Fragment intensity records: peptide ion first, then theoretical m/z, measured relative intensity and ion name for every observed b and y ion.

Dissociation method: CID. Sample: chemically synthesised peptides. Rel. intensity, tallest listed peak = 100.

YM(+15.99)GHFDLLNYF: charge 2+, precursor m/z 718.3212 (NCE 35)
BEGIN PEAKS
311.106 = 2 b2
329.150 = 14 y2
368.127 = 1 b3
384.145 = 1 b6 2+
443.193 = 6 y3
497.229 = 4 b8 2+
505.186 = 4 b4
554.250 = 18 b9 2+
556.277 = 5 y4
635.782 = 100 b10 2+
669.361 = 8 y5
767.282 = 4 b6
784.388 = 3 y6
880.366 = 9 b7
931.456 = 2 y7
993.450 = 27 b8
1068.515 = 1 y8
1107.493 = 27 b9
1125.536 = 4 y9
1270.556 = 7 b10
1272.572 = 1 y10
END PEAKS

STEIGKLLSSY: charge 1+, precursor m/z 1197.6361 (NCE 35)
BEGIN PEAKS
356.145 = 1 y3
431.214 = 9 b4
469.229 = 1 y4
488.235 = 9 b5
582.313 = 2 y5
616.330 = 17 b6
710.408 = 12 y6
729.414 = 88 b7
767.430 = 36 y7
842.498 = 100 b8
880.514 = 26 y8
929.530 = 52 b9
1009.556 = 8 y9
1016.562 = 63 b10
1110.604 = 1 y10
END PEAKS

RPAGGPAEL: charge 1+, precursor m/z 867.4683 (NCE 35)
BEGIN PEAKS
254.161 = 11 b2
261.145 = 1 y2
325.198 = 2 b3
382.220 = 4 b4
429.234 = 3 y4
439.241 = 8 b5
486.256 = 1 y5
536.294 = 2 b6
543.277 = 3 y6
607.331 = 9 b7
614.314 = 2 y7
711.367 = 26 y8
736.374 = 100 b8
END PEAKS

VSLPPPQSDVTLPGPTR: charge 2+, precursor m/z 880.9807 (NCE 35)
BEGIN PEAKS
300.192 = 1 b3
373.219 = 1 y3
397.245 = 2 b4
430.241 = 2 y4
494.297 = 2 b5
527.294 = 100 y5
591.350 = 1 b6
640.378 = 10 y6
682.862 = 5 y13 2+
719.409 = 3 b7
741.425 = 9 y7
787.930 = 34 y15 2+
806.441 = 2 b8
831.446 = 2 y16 2+
840.494 = 6 y8
921.468 = 3 b9
955.521 = 4 y9
1020.536 = 4 b10
1042.553 = 5 y10
1121.584 = 5 b11
1170.611 = 1 y11
1234.668 = 50 b12
1267.664 = 7 y12
1331.721 = 1 b13
1364.717 = 26 y13
1388.742 = 1 b14
1461.770 = 14 y14
1485.795 = 1 b15
1574.854 = 1 y15
1586.842 = 1 b16
1661.886 = 1 y16
END PEAKS

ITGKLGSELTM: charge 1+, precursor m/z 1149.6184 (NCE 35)
BEGIN PEAKS
364.190 = 1 y3
400.255 = 7 b4
493.233 = 1 y4
513.340 = 21 b5
570.361 = 12 b6
580.265 = 1 y5
637.286 = 2 y6
657.393 = 13 b7
750.370 = 23 y7
786.436 = 68 b8
878.465 = 10 y8
899.520 = 95 b9
935.487 = 42 y9
1000.567 = 100 b10
1036.534 = 10 y10
END PEAKS

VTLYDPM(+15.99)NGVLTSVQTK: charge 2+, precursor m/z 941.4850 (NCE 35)
BEGIN PEAKS
314.207 = 2 b3
376.219 = 9 y3
438.263 = 1 y8 2+
466.774 = 1 y9 2+
475.287 = 9 y4
477.271 = 6 b4
562.320 = 27 y5
592.298 = 25 b5
597.313 = 1 y11 2+
645.840 = 49 y12 2+
663.367 = 38 y6
689.350 = 1 b6
703.353 = 10 y13 2+
776.451 = 51 y7
784.885 = 21 y14 2+
836.386 = 5 b7
875.520 = 6 y8
891.951 = 6 y16 2+
932.541 = 27 y9
950.429 = 1 b8
1007.450 = 4 b9
1046.584 = 10 y10
1106.519 = 20 b10
1193.620 = 4 y11
1219.603 = 13 b11
1290.672 = 100 y12
1320.650 = 11 b12
1405.699 = 40 y13
1407.682 = 14 b13
1506.751 = 5 b14
1568.762 = 7 y14
1634.809 = 3 b15
1681.847 = 1 y15
1735.857 = 1 b16
END PEAKS

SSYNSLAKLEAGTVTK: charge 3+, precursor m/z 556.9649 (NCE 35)
BEGIN PEAKS
175.071 = 4 b2
248.160 = 1 y2
253.153 = 1 y5 2+
288.671 = 1 y6 2+
338.135 = 1 b3
347.229 = 1 y3
353.193 = 1 y7 2+
409.735 = 3 y8 2+
426.217 = 4 b8 2+
448.277 = 3 y4
452.178 = 2 b4
473.782 = 11 y9 2+
482.759 = 6 b9 2+
505.298 = 13 y5
509.301 = 11 y10 2+
539.210 = 19 b5
547.280 = 22 b10 2+
565.843 = 8 y11 2+
576.335 = 21 y6
582.798 = 4 b11 2+
609.359 = 18 y12 2+
611.309 = 2 b12 2+
652.294 = 4 b6
666.380 = 36 y13 2+
705.378 = 17 y7
723.331 = 3 b7
747.912 = 100 y14 2+
761.891 = 3 b15 2+
791.428 = 8 y15 2+
818.462 = 5 y8
851.426 = 3 b8
946.557 = 1 y9
964.510 = 2 b9
1017.594 = 1 y10
1093.552 = 1 b10
1164.589 = 1 b11
1322.659 = 1 b13
END PEAKS

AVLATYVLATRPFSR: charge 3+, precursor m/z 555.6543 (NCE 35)
BEGIN PEAKS
171.113 = 5 b2
175.119 = 1 y1
205.113 = 1 y3 2+
253.640 = 1 y4 2+
284.197 = 5 b3
331.690 = 2 y5 2+
355.234 = 4 b4
382.214 = 2 y6 2+
409.219 = 1 y3
417.733 = 8 y7 2+
456.282 = 3 b5
474.275 = 3 y8 2+
506.272 = 19 y4
523.809 = 6 y9 2+
580.345 = 8 b11 2+
605.341 = 9 y10 2+
619.345 = 1 b6
655.864 = 21 y11 2+
662.373 = 1 y5
691.383 = 29 y12 2+
702.406 = 1 b13 2+
718.413 = 1 b7
745.922 = 1 b14 2+
747.925 = 100 y13 2+
763.421 = 1 y6
797.459 = 1 y14 2+
831.497 = 3 b8
834.458 = 1 y7
902.535 = 1 b9
947.542 = 1 y8
1003.582 = 1 b10
1046.611 = 1 y9
1159.683 = 1 b11
END PEAKS

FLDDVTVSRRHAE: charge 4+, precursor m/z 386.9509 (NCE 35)
BEGIN PEAKS
148.060 = 1 y1
171.424 = 1 y4 3+
219.098 = 1 y2
223.458 = 1 y5 3+
252.468 = 1 y6 3+
256.632 = 1 y4 2+
261.160 = 3 b2
285.491 = 2 y7 3+
319.174 = 22 y8 3+
334.683 = 1 y5 2+
352.197 = 10 y9 3+
356.156 = 1 y3
376.187 = 1 b3
378.199 = 6 y6 2+
397.216 = 1 b10 3+
427.733 = 40 y7 2+
428.881 = 22 y11 3+
442.902 = 1 b11 3+
466.576 = 10 y12 3+
466.581 = 10 b12 3+
478.257 = 100 y8 2+
491.214 = 23 b4
512.258 = 1 y4
517.269 = 1 b9 2+
527.791 = 4 y9 2+
585.305 = 2 y10 2+
590.282 = 6 b5
595.320 = 1 b10 2+
642.818 = 1 y11 2+
668.359 = 1 y5
691.330 = 1 b6
699.360 = 1 y12 2+
699.368 = 1 b12 2+
790.398 = 1 b7
END PEAKS

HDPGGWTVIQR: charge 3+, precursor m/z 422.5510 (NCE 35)
BEGIN PEAKS
127.050 = 1 b2 2+
175.119 = 9 y1
204.087 = 4 b4 2+
208.634 = 5 y3 2+
232.598 = 1 b5 2+
253.093 = 11 b2
258.169 = 20 y4 2+
303.178 = 21 y2
308.692 = 27 y5 2+
325.638 = 24 b6 2+
350.146 = 1 b3
376.162 = 56 b7 2+
401.732 = 10 y6 2+
416.262 = 100 y3
425.696 = 2 b8 2+
430.243 = 1 y7 2+
458.754 = 1 y8 2+
464.189 = 7 b5
482.238 = 22 b9 2+
507.280 = 1 y9 2+
515.330 = 37 y4
546.267 = 7 b10 2+
616.378 = 16 y5
650.268 = 20 b6
751.316 = 16 b7
850.384 = 6 b8
859.478 = 1 y7
END PEAKS

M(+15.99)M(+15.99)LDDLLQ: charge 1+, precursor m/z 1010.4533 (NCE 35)
BEGIN PEAKS
295.078 = 1 b2
373.245 = 1 y3
408.162 = 4 b3
488.271 = 1 y4
523.189 = 14 b4
603.298 = 1 y5
638.216 = 16 b5
716.383 = 3 y6
751.300 = 47 b6
863.418 = 3 y7
864.384 = 100 b7
END PEAKS

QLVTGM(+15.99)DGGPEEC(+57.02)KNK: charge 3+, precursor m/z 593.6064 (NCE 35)
BEGIN PEAKS
242.150 = 2 b2
261.156 = 1 y2
275.144 = 1 y4 2+
339.666 = 1 y5 2+
341.218 = 3 b3
389.251 = 1 y3
404.187 = 1 y6 2+
442.266 = 1 b4
452.713 = 2 y7 2+
481.224 = 4 y8 2+
499.287 = 1 b5
509.735 = 29 y9 2+
549.281 = 1 y4
567.248 = 19 y10 2+
640.766 = 7 y11 2+
646.323 = 1 b6
669.277 = 61 y12 2+
678.324 = 1 y5
719.800 = 100 y13 2+
759.832 = 1 b14 2+
761.350 = 1 b7
769.335 = 42 y14 2+
807.367 = 1 y6
816.853 = 2 b15 2+
818.371 = 1 b8
825.877 = 3 y15 2+
875.393 = 1 b9
904.419 = 1 y7
961.441 = 1 y8
1018.462 = 1 y9
1230.531 = 1 b12
1390.561 = 1 b13
END PEAKS